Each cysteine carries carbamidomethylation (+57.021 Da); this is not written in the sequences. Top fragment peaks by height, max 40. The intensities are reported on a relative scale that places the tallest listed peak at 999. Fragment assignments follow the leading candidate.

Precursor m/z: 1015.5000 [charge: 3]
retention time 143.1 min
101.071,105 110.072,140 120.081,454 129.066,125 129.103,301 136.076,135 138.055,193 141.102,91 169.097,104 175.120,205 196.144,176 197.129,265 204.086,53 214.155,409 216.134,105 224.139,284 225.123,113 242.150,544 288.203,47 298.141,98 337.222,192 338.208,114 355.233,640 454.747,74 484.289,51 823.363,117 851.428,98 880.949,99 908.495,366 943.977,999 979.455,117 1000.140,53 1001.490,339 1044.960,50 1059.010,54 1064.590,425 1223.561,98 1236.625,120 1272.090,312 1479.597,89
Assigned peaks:
175.120 → y1 +R
908.495 → y10
454.747 → y10(2+)
1064.590 → y12 +GV
1236.625 → y14 +GD
851.428 → y18(2+)
943.977 → y21(2+) +GAG
1001.490 → y22(2+) +N(deam)
1059.010 → y23(2+) +D
1223.561 → y26(2+) +AEE
1272.090 → y27(2+) +P
242.150 → b2 +QL
355.233 → b3 +L
224.139 → b2-18
225.123 → b2-17
337.222 → b3-18
338.208 → b3-17
484.289 → b4-18
101.071 → a1
214.155 → a2
129.066 → int GA
141.102 → int PA-28
169.097 → int PA
197.129 → int VP
298.141 → int PAE
120.081 → F immonium
Candidates, best first:
* QLLFPAEEDN(deam)GAGPPRDGDGVPGGGPLSPAR [0.90]
Elemental formula: C131H202N38O46; Bonds covered: 12 of 30; Source protein: Rho guanine nucleotide exchange factor 1 (ARHGEF1, Q92888); Position in protein: 836-866; Observed mass: 3043.478 Da

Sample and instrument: Organism(s): Homo sapiens. Conditions of this sample: material: peripheral blood mononuclear cells; treatment: untreated control; extract: cytoplasmic proteins; method: LC-MS/MS, Q Exactive. Digested with trypsin. The spectra were recorded with HCD fragmentation.